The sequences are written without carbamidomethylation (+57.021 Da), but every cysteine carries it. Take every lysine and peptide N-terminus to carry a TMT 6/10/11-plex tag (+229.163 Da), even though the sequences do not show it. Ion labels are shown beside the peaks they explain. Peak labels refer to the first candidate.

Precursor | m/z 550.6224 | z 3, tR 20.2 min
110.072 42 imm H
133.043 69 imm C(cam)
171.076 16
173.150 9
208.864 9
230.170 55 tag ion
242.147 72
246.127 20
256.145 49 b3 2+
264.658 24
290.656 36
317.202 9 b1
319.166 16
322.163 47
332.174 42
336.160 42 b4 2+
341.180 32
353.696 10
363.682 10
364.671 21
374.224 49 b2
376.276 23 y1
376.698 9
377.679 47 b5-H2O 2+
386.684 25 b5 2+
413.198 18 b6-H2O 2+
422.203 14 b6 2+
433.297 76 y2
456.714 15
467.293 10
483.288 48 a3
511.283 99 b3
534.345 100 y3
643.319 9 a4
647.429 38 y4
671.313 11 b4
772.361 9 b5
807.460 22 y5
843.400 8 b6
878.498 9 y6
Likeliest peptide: SGHCTACLTGK
Match confidence: near certain, 99%
Mods: only the fixed ones | Theoretical neutral mass: 1648.8431 Da | Intensity explained: 69% | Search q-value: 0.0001 | From protein: Amidophosphoribosyltransferase (PPAT, Q06203) | Protein positions: 500-510 | Species: Homo sapiens | Measured neutral mass: 1648.845 Da

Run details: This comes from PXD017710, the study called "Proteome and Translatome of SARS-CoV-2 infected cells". Organism of origin: Homo sapiens. Recorded for this sample: run type: fraction series; material: cells; fraction: 8. For digestion, trypsin was used. Instrument and fragmentation method: Q Exactive HF, HCD.